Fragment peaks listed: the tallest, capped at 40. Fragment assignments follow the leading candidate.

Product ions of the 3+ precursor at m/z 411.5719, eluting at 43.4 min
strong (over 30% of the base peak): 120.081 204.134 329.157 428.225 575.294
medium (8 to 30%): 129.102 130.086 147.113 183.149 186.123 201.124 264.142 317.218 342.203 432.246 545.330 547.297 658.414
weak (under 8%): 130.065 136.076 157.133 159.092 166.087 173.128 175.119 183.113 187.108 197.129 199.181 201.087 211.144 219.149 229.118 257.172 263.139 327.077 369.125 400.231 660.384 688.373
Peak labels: 147.113 (y1), 204.134 (y2), 317.218 (y3), 432.246 (y4), 545.330 (y5), 658.414 (y6), 329.157 (b3), 428.225 (b4), 575.294 (b5), 688.373 (b6), 129.102 (y1-H2O), 130.086 (y1-NH3), 186.123 (y2-H2O), 187.108 (y2-NH3), 400.231 (a4), 547.297 (a5), 660.384 (a6), 201.124 (internal-LD-CO), 229.118 (internal-LD), 342.203 (internal-LLD), 120.081 (imm. F)
Suggested sequence: RGDVFLLDLGK (99%)
Modifications: none
Molecular formula: C56H93N15O16
Calculated mass: 1231.6925 Da
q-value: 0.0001
Protein match: Villin-1 (Vil1, Q62468)
Specificity: one end was not made by the enzyme
Order not fixed by the main ion series: R1-D3

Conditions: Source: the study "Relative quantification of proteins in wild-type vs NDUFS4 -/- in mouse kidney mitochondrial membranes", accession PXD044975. The sample under study is from Mus musculus. Sample details: material: kidney mitochondrial membranes; genotype: Ndufs4 knockout (-/-); health: Leigh syndrome model; time: age 4-5 weeks. Digested with trypsin. The fragmentation method was HCD, and the measurements were made on Q Exactive HF.